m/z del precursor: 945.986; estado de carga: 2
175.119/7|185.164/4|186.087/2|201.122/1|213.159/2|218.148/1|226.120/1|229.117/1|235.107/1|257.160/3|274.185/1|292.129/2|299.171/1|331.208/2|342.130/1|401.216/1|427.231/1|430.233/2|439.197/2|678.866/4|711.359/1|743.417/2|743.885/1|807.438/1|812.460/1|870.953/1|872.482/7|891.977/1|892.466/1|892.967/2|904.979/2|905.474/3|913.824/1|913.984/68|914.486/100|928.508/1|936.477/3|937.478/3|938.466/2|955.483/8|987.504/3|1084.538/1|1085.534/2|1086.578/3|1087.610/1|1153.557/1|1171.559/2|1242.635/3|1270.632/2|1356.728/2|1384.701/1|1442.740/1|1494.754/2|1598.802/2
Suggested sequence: LVEENRVDESVLSM[+15.9949]VR
Posterior probability: 90%
Other contenders: none
Mods: oxidation on M14; Explained intensity: 82%; Bond coverage: 7 of 15; Residues the ladder does not order: L1-V2, E3-D8, L12-M14
Peak labels: y1 = 175.119 | a2 = 185.164 | b2 = 213.159 | y2-17 = 257.160 | y2 = 274.185 | y7 = 807.438 | y8-64 = 872.482 | precursor-64^2 = 913.984 | precursor-64^2+i = 914.486 | y8 = 936.477 | precursor-17^2 = 937.478 | b8-17 = 938.466 | b8 = 955.483 | y9-64 = 987.504 | b9 = 1084.538 | b9+i = 1085.534 | y10-64 = 1086.578 | b10-18 = 1153.557 | b10 = 1171.559 | a11 = 1242.635 | b11 = 1270.632 | y12-64 = 1356.728

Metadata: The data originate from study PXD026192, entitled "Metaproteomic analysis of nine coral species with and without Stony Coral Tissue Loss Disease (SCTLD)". Experimental condition: organism: Meandrina meandrites; material: coral nubbin (tissue with skeleton). Proteins were proteolysed with trypsin. MS instrument: Orbitrap Fusion Lumos.